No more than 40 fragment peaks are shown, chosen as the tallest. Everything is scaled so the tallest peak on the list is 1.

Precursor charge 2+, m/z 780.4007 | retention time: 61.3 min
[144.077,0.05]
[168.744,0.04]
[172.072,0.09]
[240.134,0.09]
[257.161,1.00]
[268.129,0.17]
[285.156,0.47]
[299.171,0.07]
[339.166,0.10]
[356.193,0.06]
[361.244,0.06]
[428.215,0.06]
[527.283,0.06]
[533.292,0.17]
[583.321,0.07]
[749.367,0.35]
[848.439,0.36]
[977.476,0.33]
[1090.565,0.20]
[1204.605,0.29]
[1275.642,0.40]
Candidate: [+57.0215]-NLANLEVSEGDTIK (weak, 50%); or something unlisted (weak, 50%)
Fragment assignments: 144.077 a1, 172.072 b1, 257.161 a2, 268.129 b2-NH3, 285.156 b2, 299.171 int(LAN), 339.166 b3-NH3, 356.193 b3, 361.244 y3, 428.215 int(ANLE), 533.292 y5, 583.321 b5, 749.367 y7, 848.439 y8, 977.476 y9, 1090.565 y10, 1204.605 y11, 1275.642 y12

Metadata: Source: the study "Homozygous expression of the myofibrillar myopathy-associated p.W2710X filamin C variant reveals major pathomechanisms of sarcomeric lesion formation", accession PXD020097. The sample material stems from Mus musculus. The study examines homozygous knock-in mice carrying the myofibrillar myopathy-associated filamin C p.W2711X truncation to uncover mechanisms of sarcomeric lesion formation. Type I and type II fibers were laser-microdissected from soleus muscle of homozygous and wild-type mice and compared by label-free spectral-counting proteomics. Conditions of this sample: material: soleus muscle fiber sarcoplasm, laser-microdissected; extract: tryptic digest. Protein digestion was performed with trypsin. The instrument used was Q Exactive.